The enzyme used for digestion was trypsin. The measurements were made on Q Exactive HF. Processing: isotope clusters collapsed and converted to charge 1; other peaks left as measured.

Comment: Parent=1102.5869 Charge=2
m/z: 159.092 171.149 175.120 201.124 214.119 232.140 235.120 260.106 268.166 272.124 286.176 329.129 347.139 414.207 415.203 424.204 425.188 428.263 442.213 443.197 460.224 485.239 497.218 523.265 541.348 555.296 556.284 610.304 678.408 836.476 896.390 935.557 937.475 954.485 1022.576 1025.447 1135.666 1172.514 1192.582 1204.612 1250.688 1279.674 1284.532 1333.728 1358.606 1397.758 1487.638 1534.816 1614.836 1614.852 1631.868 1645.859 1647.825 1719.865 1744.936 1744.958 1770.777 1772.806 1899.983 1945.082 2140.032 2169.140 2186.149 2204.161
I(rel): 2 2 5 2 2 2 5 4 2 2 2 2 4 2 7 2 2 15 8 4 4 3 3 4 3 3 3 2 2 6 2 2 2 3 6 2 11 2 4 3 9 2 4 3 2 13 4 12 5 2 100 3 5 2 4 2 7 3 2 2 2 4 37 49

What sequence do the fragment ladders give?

The precursor sits at m/z 1102.5869 with charge 2+, so the neutral mass is 2203.159 Da.

Stepping through the y ions from the C-terminus, beginning from water plus a proton (19.018):
y1 175.120: +156.102 = R
y2 232.140: +57.020 = G
y4 428.263: +196.123 = a gap (could be P + V, in either order)
y5 541.348: +113.085 = L/I
y6 678.408: +137.060 = H
y8 836.476: +158.068 = a gap (could be A + S, or G + T, in either order)
y10 1022.576: +186.100 = a gap (could be S + V, in either order)
y11 1135.666: +113.090 = L/I
y12 1250.688: +115.022 = D
y13 1397.758: +147.070 = F
y14 1534.816: +137.058 = H
y15 1631.868: +97.052 = P
y16 1744.958: +113.090 = L/I
y18 1945.082: +200.124 = a gap (could be L/I + S, or T + V, in either order)
Delta (MH+ - last y): 259.08 = a gap (could be C(+57.02) + V, or M + Q, in either order)

b series, reading in from the N-terminus, initial value a proton (1.007):
b2 260.106: +259.099 = a gap (could be C(+57.02) + V, or M + Q, in either order)
b3 347.139: +87.033 = S
b4 460.224: +113.085 = L/I
b? 954.485: +494.261 = residues not identified by this step

Reading, N- to C-terminus: <259.099>SLLPHFDL<186.100><158.068>HL<196.123>GR (unresolved stretches are given as masses). Any L could be I.

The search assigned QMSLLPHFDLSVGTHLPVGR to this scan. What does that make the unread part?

259.099 Da is QM, whose residues add up to 259.099.
186.100 Da is SV, whose residues add up to 186.100.
158.068 Da is GT, whose residues add up to 158.069.
196.123 Da is PV, whose residues add up to 196.121.
Its calculated mass is 2203.157 Da, and the precursor gives 2203.159.

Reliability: almost certain, 99%
Peak identities: y1 (175.120), y2 (232.140), y4 (428.263), y5 (541.348), y6 (678.408), y8 (836.476), y10 (1022.576), y11 (1135.666), y12 (1250.688), y13 (1397.758), y14 (1534.816), y15 (1631.868), y16 (1744.958), y18 (1945.082), b2 (260.106), b3 (347.139), b4 (460.224), b8 (954.485), y15-NH3 (1614.836), b3-H2O (329.129), b4-H2O (442.213), b4-NH3 (443.197), b5-H2O (555.296), b5-NH3 (556.284), p (2204.161), internal SL (201.124), internal PH (235.120), internal PHFD (497.218), internal PHFDL (610.304)